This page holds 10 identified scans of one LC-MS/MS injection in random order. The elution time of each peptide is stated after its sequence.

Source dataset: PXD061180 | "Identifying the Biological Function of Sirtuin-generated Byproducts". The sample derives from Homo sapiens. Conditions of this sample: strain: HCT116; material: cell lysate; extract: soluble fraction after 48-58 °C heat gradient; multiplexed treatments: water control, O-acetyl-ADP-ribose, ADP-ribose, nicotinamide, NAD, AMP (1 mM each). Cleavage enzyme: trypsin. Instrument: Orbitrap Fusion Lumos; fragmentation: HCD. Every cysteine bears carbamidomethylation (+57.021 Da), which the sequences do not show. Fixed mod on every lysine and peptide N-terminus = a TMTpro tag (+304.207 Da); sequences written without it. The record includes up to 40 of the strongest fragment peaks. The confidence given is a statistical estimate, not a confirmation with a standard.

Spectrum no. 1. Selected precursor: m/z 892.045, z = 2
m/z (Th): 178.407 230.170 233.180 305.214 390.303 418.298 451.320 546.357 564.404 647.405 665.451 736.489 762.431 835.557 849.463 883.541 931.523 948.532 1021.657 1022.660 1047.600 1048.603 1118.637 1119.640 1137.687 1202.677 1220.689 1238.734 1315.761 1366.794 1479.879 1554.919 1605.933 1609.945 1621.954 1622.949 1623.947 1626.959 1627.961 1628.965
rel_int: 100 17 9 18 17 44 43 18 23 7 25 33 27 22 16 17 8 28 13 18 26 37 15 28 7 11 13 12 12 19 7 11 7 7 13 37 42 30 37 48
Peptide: IQTDSVVATLK (confident, 99%)
Fragment matches:
305.21: whole tag
390.30: a1
418.30: b1
451.32: y1
546.36: b2
564.40: y2
647.41: b3
665.45: y3
736.49: y4
762.43: b4
835.56: y5
849.46: b5
948.53: b6
1021.66: y7
1047.60: b7
1118.64: b8
RT: 53.9 min

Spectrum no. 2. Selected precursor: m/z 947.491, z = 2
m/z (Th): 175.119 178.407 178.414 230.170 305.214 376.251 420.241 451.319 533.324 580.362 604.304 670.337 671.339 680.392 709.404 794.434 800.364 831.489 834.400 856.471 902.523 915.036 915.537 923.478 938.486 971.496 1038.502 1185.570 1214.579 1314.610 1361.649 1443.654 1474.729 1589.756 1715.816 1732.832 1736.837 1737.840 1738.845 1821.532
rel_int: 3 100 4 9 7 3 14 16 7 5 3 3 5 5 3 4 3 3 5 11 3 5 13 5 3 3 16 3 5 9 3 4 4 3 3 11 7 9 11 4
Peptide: DLFNEDFEEK (confident, 99%)
Fragment matches:
305.21: whole tag
420.24: b1
451.32: y1
533.32: b2
580.36: y2
680.39: b3
709.40: y3
794.43: b4
856.47: y4
923.48: b5
938.49: precursor-H2O 2+
971.50: y5
1038.50: b6
1185.57: b7
1214.58: y7
1314.61: b8
1361.65: y8
1443.65: b9
1474.73: y9
RT: 56.0 min

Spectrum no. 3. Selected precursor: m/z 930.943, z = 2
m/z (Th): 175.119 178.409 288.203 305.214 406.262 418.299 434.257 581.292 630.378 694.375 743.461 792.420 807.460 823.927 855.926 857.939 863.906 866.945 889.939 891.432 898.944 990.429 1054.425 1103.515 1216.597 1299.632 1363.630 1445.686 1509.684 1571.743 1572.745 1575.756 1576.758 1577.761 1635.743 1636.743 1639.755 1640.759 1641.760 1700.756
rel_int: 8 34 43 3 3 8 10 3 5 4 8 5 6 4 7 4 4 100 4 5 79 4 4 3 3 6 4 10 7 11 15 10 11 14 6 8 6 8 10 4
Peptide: EM[Oxidation]LICTNM[Oxidation]EDLR (confident, 99%)
Fragment matches:
175.12: y1
288.20: y2
305.21: whole tag
406.26: a1
434.26: b1
581.29: b2
630.38: b3-CH4SO
694.38: b3
743.46: b4-CH4SO
807.46: b4
898.94: precursor-CH4SO 2+
990.43: y8-CH4SO
1054.43: y8
1103.52: y9-CH4SO
1216.60: y10-CH4SO
1363.63: y11-CH4SO
1509.68: b10-CH4SO
RT: 24.0 min

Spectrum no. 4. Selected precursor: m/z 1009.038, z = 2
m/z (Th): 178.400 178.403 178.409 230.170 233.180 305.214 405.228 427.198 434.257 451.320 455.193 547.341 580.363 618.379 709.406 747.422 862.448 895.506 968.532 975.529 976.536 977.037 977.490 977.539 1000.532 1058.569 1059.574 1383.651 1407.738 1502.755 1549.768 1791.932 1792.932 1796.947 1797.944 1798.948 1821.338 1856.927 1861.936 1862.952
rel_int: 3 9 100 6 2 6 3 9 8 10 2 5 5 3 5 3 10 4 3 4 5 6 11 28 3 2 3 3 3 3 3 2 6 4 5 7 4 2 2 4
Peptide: ELAEDIM[Oxidation]SVEEK (confident, 99%)
Fragment matches:
305.21: whole tag
434.26: b1
451.32: y1
547.34: b2
580.36: y2
618.38: b3
709.41: y3
747.42: b4
862.45: b5
895.51: y5
975.53: b6
976.54: b6 isotope
977.04: precursor-CH4SO 2+
1000.53: precursor-NH3 2+
1058.57: b7-CH4SO
1059.57: b7-CH4SO isotope
1502.76: b11-CH4SO
RT: 51.7 min

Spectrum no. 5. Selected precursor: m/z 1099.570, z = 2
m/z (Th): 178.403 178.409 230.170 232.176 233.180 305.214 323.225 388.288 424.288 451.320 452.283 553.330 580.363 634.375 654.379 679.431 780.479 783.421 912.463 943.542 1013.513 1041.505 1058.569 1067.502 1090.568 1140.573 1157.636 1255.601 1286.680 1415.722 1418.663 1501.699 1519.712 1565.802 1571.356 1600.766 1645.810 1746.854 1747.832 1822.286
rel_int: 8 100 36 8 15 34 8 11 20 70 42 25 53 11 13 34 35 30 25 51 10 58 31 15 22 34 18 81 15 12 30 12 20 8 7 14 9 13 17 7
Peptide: FTTEEEVDYTVEK (confident, 99%)
Fragment matches:
305.21: whole tag
424.29: a1
451.32: y1
452.28: b1
553.33: b2
580.36: y2
654.38: b3
679.43: y3
780.48: y4
783.42: b4
912.46: b5
943.54: y5
1013.51: a6
1041.51: b6
1058.57: y6
1090.57: precursor-H2O 2+
1140.57: b7
1157.64: y7
1255.60: b8
1286.68: y8
1415.72: y9
1418.66: b9
1501.70: b10-H2O
1519.71: b10
1600.77: b11-H2O
1645.81: y11
1746.85: y12
1747.83: b12
RT: 42.4 min

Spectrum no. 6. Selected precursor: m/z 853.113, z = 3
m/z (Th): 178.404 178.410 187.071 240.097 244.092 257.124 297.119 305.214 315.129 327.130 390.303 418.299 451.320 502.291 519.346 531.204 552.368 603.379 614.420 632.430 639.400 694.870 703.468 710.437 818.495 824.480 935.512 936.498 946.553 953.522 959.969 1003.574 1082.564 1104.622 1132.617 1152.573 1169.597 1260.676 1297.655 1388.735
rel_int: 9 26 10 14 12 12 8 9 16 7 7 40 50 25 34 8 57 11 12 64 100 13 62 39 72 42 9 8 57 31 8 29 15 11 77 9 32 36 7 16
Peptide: ITIADQGEQQSEENASTK (confident, 99%)
Fragment matches:
187.07: int(AD)
244.09: int(DQ)
257.12: int(QQ)
305.21: whole tag
315.13: int(ADQ)
390.30: a1
418.30: b1
451.32: y1
519.35: b2
552.37: y2
614.42: b3-H2O
632.43: b3
639.40: y3
703.47: b4
710.44: y4
818.50: b5
824.48: y5
935.51: y6-H2O
936.50: y6-NH3
946.55: b6
953.52: y6
1003.57: b7
1082.56: y7
1104.62: a8
1132.62: b8
1152.57: y8-NH3
1169.60: y8
1260.68: b9
1297.66: y9
1388.74: b10
RT: 22.9 min

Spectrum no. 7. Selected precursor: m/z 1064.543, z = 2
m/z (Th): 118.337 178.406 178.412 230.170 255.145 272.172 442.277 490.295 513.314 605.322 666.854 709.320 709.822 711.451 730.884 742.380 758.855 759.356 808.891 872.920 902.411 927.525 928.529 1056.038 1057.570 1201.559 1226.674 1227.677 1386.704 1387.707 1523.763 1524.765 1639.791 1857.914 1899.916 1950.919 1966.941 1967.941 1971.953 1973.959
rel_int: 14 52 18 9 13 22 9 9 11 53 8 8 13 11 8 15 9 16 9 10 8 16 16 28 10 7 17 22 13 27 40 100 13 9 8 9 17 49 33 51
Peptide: GQDHCGIESEVVAGIPR (confident, 99%)
Fragment matches:
255.15: y2-NH3
272.17: y2
442.28: y4
490.30: b2
513.31: y5
605.32: b3
709.32: b10 2+
709.82: b10 2+ isotope
711.45: y7
742.38: b4
758.86: b11 2+
759.36: b11 2+ isotope
902.41: b5
927.53: y9
928.53: y9 isotope
1056.04: precursor-NH3 2+
1201.56: b8
1226.67: y12
1227.68: y12 isotope
1386.70: y13
1523.76: y14
RT: 27.9 min

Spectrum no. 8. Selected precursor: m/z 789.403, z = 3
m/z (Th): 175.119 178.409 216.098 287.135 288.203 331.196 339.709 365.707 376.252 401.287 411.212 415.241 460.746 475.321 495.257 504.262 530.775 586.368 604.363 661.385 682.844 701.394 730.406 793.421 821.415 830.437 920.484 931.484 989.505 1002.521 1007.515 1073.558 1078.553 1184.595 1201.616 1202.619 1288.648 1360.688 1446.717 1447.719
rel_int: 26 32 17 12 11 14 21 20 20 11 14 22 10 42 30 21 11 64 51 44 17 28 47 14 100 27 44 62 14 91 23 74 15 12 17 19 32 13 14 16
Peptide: AVEGCVSASQAATEDGQLLR (confident, 99%)
Fragment matches:
175.12: y1
216.10: int(SQ)
287.14: int(ASQ)
288.20: y2
376.25: b1
401.29: y3
475.32: b2
586.37: y5
604.36: b3
661.39: b4
701.39: y6
793.42: a5
821.42: b5
830.44: y7
920.48: b6
931.48: y8
989.51: b7-H2O
1002.52: y9
1007.52: b7
1073.56: y10
1078.55: b8
1184.60: y11-NH3
1201.62: y11
1202.62: y11 isotope
1288.65: y12
1446.72: y14
1447.72: y14 isotope
RT: 31.0 min

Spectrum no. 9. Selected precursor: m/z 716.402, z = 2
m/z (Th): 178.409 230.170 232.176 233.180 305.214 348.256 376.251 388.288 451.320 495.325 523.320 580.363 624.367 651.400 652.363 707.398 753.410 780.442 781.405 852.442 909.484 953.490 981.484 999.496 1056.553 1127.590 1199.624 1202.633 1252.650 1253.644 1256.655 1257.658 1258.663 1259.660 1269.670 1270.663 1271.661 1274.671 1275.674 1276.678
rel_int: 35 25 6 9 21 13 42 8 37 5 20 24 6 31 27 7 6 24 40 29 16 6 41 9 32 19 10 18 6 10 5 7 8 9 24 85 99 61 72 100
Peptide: AFEEAEK (confident, 99%)
Fragment matches:
305.21: whole tag
348.26: a1
376.25: b1
451.32: y1
495.33: a2
523.32: b2
580.36: y2
624.37: a3
651.40: y3
652.36: b3
707.40: precursor-H2O 2+
753.41: a4
780.44: y4
781.41: b4
852.44: b5
909.48: y5
953.49: a6
981.48: b6
1056.55: y6
RT: 17.4 min

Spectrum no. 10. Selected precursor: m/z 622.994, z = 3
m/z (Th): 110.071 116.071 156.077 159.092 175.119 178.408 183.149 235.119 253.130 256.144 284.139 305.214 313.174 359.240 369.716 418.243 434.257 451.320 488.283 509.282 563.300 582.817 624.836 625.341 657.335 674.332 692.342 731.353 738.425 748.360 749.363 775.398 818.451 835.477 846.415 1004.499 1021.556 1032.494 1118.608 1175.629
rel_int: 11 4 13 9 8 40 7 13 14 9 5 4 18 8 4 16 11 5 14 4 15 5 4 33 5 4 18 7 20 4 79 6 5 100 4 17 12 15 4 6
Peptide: EEEGPWPLHEALR (confident, 99%)
Fragment matches:
110.07: imm H
159.09: imm W
175.12: y1
256.14: int(PW-CO)
284.14: int(PW)
305.21: whole tag
313.17: y5 2+
359.24: y3
369.72: y6 2+
418.24: y7 2+
434.26: b1
488.28: y4
563.30: b2
625.34: y5
674.33: b3-H2O
692.34: b3
731.35: b4-H2O
738.43: y6
749.36: b4
818.45: y7-NH3
835.48: y7
846.42: b5
1004.50: a6
1021.56: y8
1032.49: b6
1118.61: y9
1175.63: y10
RT: 34.3 min